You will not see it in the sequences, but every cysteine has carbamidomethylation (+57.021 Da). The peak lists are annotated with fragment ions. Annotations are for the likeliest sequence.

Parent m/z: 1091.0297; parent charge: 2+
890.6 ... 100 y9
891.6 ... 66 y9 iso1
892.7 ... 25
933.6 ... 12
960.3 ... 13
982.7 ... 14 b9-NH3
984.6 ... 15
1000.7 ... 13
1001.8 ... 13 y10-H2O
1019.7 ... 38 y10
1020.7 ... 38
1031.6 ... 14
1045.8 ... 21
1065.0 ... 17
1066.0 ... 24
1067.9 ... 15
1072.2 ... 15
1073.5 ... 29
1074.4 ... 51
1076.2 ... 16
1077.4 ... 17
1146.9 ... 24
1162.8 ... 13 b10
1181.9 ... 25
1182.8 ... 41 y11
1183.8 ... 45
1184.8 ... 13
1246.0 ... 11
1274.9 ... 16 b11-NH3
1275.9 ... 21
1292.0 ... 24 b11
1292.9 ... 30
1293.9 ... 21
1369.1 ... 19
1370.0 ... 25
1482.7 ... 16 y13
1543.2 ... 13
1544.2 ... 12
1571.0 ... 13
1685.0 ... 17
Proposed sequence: IGITLNSNWYEPSTNSAADK, probability 90%
Calculated monoisotopic mass: 2180.0386 Da | Mass error: +2.9 ppm | Intensity explained: 35% | Backbone bonds with an ion: 4 of 19 | Residues the ladder does not order: I1-S7, N8-W9, P12-K20

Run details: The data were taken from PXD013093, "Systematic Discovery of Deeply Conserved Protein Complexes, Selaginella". The sample was taken from Selaginella moellendorffii. Experimental condition: run type: fraction series; material: green tissue; extract: native protein extract, size exclusion chromatography; fraction: SEC fraction 30. Protease: trypsin. Source instrument: Orbitrap Fusion Lumos. Fragment m/z values are accurate only to about 0.5.